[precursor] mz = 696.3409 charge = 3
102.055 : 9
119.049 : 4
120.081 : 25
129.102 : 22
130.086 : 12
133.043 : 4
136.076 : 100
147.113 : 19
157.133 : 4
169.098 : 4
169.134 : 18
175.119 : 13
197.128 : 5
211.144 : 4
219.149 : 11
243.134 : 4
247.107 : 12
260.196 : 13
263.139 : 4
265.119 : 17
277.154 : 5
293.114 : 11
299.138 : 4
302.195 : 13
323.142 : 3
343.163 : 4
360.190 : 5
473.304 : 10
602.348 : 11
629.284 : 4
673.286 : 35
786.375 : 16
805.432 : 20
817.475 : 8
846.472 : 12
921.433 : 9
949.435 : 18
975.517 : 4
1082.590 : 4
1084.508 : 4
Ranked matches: {"TREGNDLYYEMIEGGVIK": "99%"}
Modifications: none | Chemical formula: C91H143N23O31S | Share of listed intensity explained: 65% | Backbone bonds with an ion: 9 of 17 | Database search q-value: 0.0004 | From protein: ATP synthase subunit beta (atpB, B7FS46) | Location: 211-228 | Neutral mass: 2086.001 Da | Residues whose order the peaks leave open: T1-D6, M11-I12, G14-V16
Assignments: 147.113 y1, 260.196 y2, 473.304 y5, 602.348 y6, 846.472 y8, 975.517 y9, 673.286 b6, 786.375 b7, 949.435 b8, 129.102 y1-H2O, 130.086 y1-NH3, 921.433 a8, 243.134 int. IE, 265.119 int. YE-CO, 277.154 int. LY, 293.114 int. YE, 343.163 int. NDL, 102.055 imm(E), 136.076 imm(Y)

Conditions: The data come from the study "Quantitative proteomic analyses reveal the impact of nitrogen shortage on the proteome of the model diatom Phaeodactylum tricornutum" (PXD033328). This sample is of Phaeodactylum tricornutum origin. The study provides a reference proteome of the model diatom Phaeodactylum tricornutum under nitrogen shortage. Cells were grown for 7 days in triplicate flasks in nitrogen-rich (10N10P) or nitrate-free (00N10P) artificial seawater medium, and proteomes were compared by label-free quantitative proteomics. Recorded for this sample: strain: Pt1 CCMP2561; material: cells; time: 7 days. For digestion, trypsin was used. Acquisition: HCD on Q Exactive HF.